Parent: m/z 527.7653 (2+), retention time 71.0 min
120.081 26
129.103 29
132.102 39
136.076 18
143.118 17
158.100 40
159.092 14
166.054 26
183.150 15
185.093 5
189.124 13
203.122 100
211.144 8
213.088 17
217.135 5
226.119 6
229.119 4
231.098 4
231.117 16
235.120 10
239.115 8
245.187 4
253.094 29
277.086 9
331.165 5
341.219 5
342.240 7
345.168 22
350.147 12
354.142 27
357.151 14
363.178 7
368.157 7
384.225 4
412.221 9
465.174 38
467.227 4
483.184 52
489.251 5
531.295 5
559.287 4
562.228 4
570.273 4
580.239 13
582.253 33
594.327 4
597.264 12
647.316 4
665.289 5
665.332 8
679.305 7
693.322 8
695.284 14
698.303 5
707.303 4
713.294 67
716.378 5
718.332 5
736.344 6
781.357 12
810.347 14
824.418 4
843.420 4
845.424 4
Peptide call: MVETHDPIL
Reliability: almost certain
PTMs: none | Chemical formula: C46H75N11O15S | Calculated mass: 1053.5165 Da | Backbone bonds with an ion: 5 of 8 | Species: Homo sapiens | Stretches of unproven order: M1-V2, E3-T4, H5-D6
Labelled peaks: 132.102 y1, 203.122 a2, 231.117 b2, 245.187 y2, 342.240 y3, 350.147 internal HDP, 354.142 internal THD, 357.151 b6++, 368.157 internal ETH, 467.227 internal VETH, 483.184 internal ETHD, 594.327 y5, 695.284 b6-H2O, 713.294 b6, 810.347 b7, 824.418 y7

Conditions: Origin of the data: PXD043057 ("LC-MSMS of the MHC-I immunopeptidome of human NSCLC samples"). In terms of species, the sample is from Homo sapiens. Recorded for this sample: material: lung tumor tissue; clinical group: non-small cell lung carcinoma; extract: MHC class I immunoprecipitation (W6/32), eluted peptides. The peptides were analyzed without enzymatic digestion. The spectra were recorded on orbitrap.